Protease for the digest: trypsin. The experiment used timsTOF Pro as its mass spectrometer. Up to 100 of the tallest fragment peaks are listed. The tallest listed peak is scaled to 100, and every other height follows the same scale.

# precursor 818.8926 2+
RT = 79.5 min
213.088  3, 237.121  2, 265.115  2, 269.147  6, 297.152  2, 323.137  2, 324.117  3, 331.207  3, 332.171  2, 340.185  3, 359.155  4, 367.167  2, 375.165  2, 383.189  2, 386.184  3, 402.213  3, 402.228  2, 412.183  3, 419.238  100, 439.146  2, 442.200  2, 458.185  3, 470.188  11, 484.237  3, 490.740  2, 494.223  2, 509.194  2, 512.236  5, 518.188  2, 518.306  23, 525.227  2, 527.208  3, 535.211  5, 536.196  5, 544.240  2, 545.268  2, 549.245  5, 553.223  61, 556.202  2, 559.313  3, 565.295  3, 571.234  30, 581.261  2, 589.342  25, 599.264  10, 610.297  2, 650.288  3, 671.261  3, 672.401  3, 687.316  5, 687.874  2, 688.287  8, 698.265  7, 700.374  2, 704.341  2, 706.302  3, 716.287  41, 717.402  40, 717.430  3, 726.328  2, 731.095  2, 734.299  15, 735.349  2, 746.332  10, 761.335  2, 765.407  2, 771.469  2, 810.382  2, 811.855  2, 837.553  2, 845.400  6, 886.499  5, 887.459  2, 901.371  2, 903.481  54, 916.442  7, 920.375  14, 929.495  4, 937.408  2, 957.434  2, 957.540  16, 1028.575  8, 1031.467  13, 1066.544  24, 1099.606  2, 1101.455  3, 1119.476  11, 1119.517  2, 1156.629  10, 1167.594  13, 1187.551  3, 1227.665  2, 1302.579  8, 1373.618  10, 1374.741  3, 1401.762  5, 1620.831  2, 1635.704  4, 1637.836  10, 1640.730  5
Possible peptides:
- [-17.0265]-QTEQTYWQAVPFR | 0.99
Modifications: cyclisation to pyroglutamate on the N-terminus
Formula: C76H105N19O22
Monoisotopic mass: 1635.7682 Da
Mass error: +1.5 ppm
Matched intensity: 64%
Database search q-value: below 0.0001
Neutral mass: 1635.771 Da
Order not shown by the fragments: Q1-T2, E3-Q4, P11-R13
Ion assignments: 419.238 = y3, 553.223 = b5-H2O, 903.481 = y7, 716.287 = b6-H2O, 717.402 = y6, 571.234 = b5, 589.342 = y5, 1066.544 = y8, 518.306 = y4, 734.299 = b6, 920.375 = b7, 1167.594 = y9, 470.188 = b4, 1119.476 = b9, 549.245 = internal YWQA, 359.155 = internal TEQ, 1101.455 = b9-H2O, 213.088 = b2, 402.213 = y3-NH3, 386.184 = internal WQA, 706.302 = a6, 324.117 = b3-H2O, 704.341 = y11-NH3(2+), 700.374 = y6-NH3, 237.121 = internal TY-CO, 265.115 = internal TY, 810.382 = precursor-NH3(2+)